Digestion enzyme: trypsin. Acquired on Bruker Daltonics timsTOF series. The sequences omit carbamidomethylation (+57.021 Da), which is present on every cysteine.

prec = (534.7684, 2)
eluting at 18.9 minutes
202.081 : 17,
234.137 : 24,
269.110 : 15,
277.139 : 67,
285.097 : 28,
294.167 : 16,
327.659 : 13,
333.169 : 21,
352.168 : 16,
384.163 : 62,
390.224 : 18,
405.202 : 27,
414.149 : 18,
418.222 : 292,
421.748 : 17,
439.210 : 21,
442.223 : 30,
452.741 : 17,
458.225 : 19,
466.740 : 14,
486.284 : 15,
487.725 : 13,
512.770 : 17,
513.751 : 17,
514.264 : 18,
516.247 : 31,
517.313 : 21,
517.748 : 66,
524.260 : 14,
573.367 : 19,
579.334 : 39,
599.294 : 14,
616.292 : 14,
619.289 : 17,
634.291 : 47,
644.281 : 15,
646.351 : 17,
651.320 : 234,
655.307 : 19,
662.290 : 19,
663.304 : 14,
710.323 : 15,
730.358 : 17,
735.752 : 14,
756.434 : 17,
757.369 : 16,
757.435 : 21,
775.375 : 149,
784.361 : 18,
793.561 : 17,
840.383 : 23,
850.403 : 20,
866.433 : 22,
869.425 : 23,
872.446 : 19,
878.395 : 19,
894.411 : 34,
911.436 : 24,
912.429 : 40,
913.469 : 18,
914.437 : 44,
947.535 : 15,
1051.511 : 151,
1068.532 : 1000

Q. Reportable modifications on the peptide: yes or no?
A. No modification to report.

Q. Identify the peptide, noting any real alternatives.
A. {"HRLEDWGR": "95%"}

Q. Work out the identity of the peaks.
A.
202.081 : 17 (n/a),
234.137 : 24 (n/a),
269.110 : 15 (n/a),
277.139 : 67 (b2-NH3),
285.097 : 28 (n/a),
294.167 : 16 (b2),
327.659 : 13 (n/a),
333.169 : 21 (n/a),
352.168 : 16 (n/a),
384.163 : 62 (n/a),
390.224 : 18 (b3-NH3),
405.202 : 27 (n/a),
414.149 : 18 (n/a),
418.222 : 292 (y3),
421.748 : 17 (n/a),
439.210 : 21 (n/a),
442.223 : 30 (n/a),
452.741 : 17 (n/a),
458.225 : 19 (n/a),
466.740 : 14 (n/a),
486.284 : 15 (n/a),
487.725 : 13 (n/a),
512.770 : 17 (n/a),
513.751 : 17 (n/a),
514.264 : 18 (internal RLED),
516.247 : 31 (n/a),
517.313 : 21 (n/a),
517.748 : 66 (n/a),
524.260 : 14 (n/a),
573.367 : 19 (n/a),
579.334 : 39 (n/a),
599.294 : 14 (n/a),
616.292 : 14 (n/a),
619.289 : 17 (n/a),
634.291 : 47 (b5-NH3),
644.281 : 15 (y5-H2O),
646.351 : 17 (n/a),
651.320 : 234 (b5),
655.307 : 19 (n/a),
662.290 : 19 (y5),
663.304 : 14 (n/a),
710.323 : 15 (n/a),
730.358 : 17 (n/a),
735.752 : 14 (n/a),
756.434 : 17 (n/a),
757.369 : 16 (y6-H2O),
757.435 : 21 (n/a),
775.375 : 149 (y6),
784.361 : 18 (n/a),
793.561 : 17 (n/a),
840.383 : 23 (n/a),
850.403 : 20 (n/a),
866.433 : 22 (n/a),
869.425 : 23 (n/a),
872.446 : 19 (n/a),
878.395 : 19 (n/a),
894.411 : 34 (b7),
911.436 : 24 (n/a),
912.429 : 40 (n/a),
913.469 : 18 (y7-H2O),
914.437 : 44 (y7-NH3),
947.535 : 15 (n/a),
1051.511 : 151 (n/a),
1068.532 : 1000 (parent)